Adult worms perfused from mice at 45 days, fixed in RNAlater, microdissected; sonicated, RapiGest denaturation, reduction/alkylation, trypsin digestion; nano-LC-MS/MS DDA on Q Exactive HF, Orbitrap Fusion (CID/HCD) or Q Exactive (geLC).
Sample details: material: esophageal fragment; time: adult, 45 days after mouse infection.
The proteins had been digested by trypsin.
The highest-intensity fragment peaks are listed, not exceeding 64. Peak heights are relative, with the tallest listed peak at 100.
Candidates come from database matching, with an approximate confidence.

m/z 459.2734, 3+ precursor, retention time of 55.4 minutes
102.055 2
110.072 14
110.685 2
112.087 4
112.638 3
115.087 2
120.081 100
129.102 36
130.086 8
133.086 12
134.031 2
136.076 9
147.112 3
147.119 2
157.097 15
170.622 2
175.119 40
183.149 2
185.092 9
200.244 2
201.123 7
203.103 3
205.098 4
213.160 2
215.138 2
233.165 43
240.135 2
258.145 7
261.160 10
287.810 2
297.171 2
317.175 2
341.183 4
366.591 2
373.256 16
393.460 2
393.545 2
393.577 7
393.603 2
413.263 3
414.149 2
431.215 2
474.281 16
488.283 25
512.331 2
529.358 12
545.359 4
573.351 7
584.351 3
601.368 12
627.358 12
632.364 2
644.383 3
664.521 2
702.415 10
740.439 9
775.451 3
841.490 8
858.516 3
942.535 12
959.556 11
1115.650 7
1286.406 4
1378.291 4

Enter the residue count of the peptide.
It contains 12 residues.

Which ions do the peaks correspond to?
175.119 is y1 +R; 373.256 is y3 +VV; 488.283 is y4 +D; 601.368 is y5 +L; 702.415 is y6 +T; 959.556 is y9 +GVT; 474.281 is b4; 573.351 is b5 +V; 775.451 is b7 +TT; 942.535 is y9-NH3; 545.359 is a5; 129.102 is GV-CO internal; 157.097 is GV internal; 185.092 is TT-H2O internal; 201.123 is VT internal; 203.103 is TT internal; 205.098 is FG internal; 215.138 is TL internal; 233.165 is LF-CO internal; 240.135 is GVT-H2O internal; 258.145 is GVT internal; 261.160 is LF internal; 431.215 is TTLD internal; 112.087 is immonium R-NH3; 120.081 is immonium F

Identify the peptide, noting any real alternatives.
RLFGVTTLDVVR, 99%

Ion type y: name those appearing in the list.
y1, y3, y4, y5, y6 and y9.